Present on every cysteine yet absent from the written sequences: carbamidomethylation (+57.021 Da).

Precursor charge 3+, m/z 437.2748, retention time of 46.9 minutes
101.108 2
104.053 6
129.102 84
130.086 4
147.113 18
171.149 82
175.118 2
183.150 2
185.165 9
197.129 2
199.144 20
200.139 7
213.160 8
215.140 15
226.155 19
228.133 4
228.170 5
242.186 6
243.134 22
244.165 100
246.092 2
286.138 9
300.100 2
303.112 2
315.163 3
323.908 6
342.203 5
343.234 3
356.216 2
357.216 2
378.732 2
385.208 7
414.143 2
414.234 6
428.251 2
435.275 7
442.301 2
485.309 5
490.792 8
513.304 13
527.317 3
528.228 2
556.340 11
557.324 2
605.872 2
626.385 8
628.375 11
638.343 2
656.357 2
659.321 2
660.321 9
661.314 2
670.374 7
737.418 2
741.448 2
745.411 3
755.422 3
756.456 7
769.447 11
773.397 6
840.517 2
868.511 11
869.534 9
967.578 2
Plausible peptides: {"VVLELKADVVPK": "high, 99%"}
Mods: none
Formula: C61H108N14O17
Precursor error: +0.7 ppm
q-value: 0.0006
From protein: Peptidyl-prolyl cis-trans isomerase F, mitochondrial (PPIF, P30405)
Protein positions: 62-73
Species: Homo sapiens
Labelled peaks: 244.165 = y2, 129.102 = y1-H2O, 171.149 = a2, 243.134 = internal LE, 199.144 = b2, 226.155 = y2-H2O, 147.113 = y1, 215.140 = internal LE-CO, 556.340 = y10(2+), 868.511 = b8, 628.375 = y6, 185.165 = internal VL-CO, 869.534 = y8, 286.138 = internal ADV, 490.792 = y9-H2O(2+), 213.160 = internal VL, 756.456 = y7, 200.139 = internal KA, 385.208 = internal ADVV, 435.275 = y8(2+), 414.234 = internal KADV, 242.186 = internal LK, 342.203 = internal VLE, 130.086 = y1-NH3, 343.234 = y3, 315.163 = internal KAD, 840.517 = a8, 378.732 = y7(2+), 356.216 = internal LEL, 101.108 = immonium K, 967.578 = b9, 428.251 = internal LKAD, 557.324 = y5, 442.301 = y4, 605.872 = y11(2+), 197.129 = internal VP

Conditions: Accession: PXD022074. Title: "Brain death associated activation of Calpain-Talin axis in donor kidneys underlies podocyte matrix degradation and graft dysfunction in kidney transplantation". This one is from Homo sapiens. The study asks whether proteolytic degradation of podocyte cytoskeletal proteins in kidneys donated after brain death relates to post-transplant graft dysfunction. Pooled donor kidney biopsies from suboptimal and good outcome groups were separated by SDS-PAGE, and gel lanes were cut into slices for protein topography and migration analysis (PROTOMAP). Each pool was run in two aliquot lanes. Biopsies homogenised in RIPA with inhibitors; pools of five per outcome separated by SDS-PAGE, lanes cut into horizontal slices, in-gel reduction, alkylation and trypsin digestion; nano-UHPLC-MS/MS on Q Exactive HF, label-free. Proteins were cut into peptides with trypsin. The experiment used Q Exactive HF as its mass spectrometer.